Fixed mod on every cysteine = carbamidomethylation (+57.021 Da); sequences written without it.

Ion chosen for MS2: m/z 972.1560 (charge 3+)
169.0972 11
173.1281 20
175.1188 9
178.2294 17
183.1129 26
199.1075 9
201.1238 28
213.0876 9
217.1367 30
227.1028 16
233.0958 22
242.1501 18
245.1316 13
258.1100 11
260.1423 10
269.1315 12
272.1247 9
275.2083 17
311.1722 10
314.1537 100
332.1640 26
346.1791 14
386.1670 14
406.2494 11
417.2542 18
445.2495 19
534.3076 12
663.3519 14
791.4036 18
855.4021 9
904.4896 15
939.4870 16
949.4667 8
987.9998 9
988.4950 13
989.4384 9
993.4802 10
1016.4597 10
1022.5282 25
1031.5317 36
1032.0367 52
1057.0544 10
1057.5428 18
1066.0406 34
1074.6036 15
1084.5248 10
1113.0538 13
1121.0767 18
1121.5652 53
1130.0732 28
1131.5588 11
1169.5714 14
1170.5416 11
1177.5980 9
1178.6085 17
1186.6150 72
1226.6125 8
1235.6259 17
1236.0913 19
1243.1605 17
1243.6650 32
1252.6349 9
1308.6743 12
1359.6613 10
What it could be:
- VTMILQS[+79.9663]PSFREELEGLIQEQMKK (confidence 0.90)
- VTMILQSPS[+79.9663]FREELEGLIQEQMKK (confidence 0.05)
Same sequence; the site is what is uncertain.
Monoisotopic mass: 2913.4381 Da
Precursor error: +2.8 ppm
Bonds covered: 12 of 23
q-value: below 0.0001
Protein match: Beta-adducin (Add2, Q9QYB8)
Location: 54-77
Organism: Mus musculus
Labelled peaks, taking the likeliest candidate:
* 173.1281 = a(2)+
* 183.1129 = b(2)-H2O+
* 201.1238 = b(2)+
* 217.1367 = int MI-CO
* 233.0958 = int TM
* 242.1501 = int LQ
* 245.1316 = int MI
* 258.1100 = int QE
* 260.1423 = int MK
* 275.2083 = y(2)+
* 314.1537 = b(3)-H2O+
* 332.1640 = b(3)+
* 346.1791 = int TMI
* 386.1670 = int QEQ
* 406.2494 = y(3)+
* 417.2542 = a(4)+
* 445.2495 = b(4)+
* 534.3076 = y(4)+
* 663.3519 = y(5)+
* 791.4036 = y(6)+
* 904.4896 = y(7)+
* 939.4870 = y(15)++
* 1022.5282 = y(17)-H2O++
* 1031.5317 = y(17)++
* 1032.0367 = y(17)++ iso1
* 1066.0406 = y(18)-H3PO4++
* 1074.6036 = y(9)+
* 1130.0732 = y(19)-H3PO4++
* 1170.5416 = y(19)-NH3++
* 1186.6150 = y(10)-NH3+
* 1226.6125 = y(20)-H2O++
* 1243.1605 = y(21)-H3PO4++
* 1243.6650 = y(21)-H3PO4++ iso1
* 1308.6743 = y(22)-H3PO4++

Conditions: Species sampled: Mus musculus. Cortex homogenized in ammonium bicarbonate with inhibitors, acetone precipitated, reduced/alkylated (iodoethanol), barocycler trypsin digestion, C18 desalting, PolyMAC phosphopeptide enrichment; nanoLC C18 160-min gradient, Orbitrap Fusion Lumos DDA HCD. Experimental condition: strain: C57; material: sensorimotor cortex homogenate; treatment: monomeric alpha-synuclein (control); time: 3 months post-injection; extract: phosphopeptide enrichment (PolyMAC). The proteins were cleaved with trypsin. Spectra from Orbitrap Fusion Lumos, fragmentation method HCD.